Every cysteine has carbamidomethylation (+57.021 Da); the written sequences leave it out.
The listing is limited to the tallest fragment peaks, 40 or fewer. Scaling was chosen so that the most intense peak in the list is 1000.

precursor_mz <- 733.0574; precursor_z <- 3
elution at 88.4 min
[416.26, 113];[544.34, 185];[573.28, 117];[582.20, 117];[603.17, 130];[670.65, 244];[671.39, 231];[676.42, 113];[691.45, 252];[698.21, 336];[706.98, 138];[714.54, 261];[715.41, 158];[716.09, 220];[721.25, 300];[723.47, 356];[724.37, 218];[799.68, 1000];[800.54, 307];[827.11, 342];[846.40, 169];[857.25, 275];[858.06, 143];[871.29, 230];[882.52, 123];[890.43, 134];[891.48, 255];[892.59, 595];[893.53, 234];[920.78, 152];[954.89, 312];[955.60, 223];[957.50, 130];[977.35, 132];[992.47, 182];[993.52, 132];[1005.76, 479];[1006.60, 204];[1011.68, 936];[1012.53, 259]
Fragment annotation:
603.17  y5+
846.40  y7+ +NE
691.45  y12++
871.29  y15++ +TEE
920.78  y16++ +V
977.35  y17++ +I
676.42  b12++
954.89  b17++
Match: DEIVTEEPILVLNEVTIDR
Posterior probability: 0.90
PTMs: none | Elemental formula: C96H161N23O35 | Theoretical neutral mass: 2196.1525 Da | Precursor mass error: -1.0 ppm | Matched intensity: 14%

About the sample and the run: Proteins were digested with trypsin. Which fragmentation method? CID. Expect fragment mass errors of up to 0.5 m/z.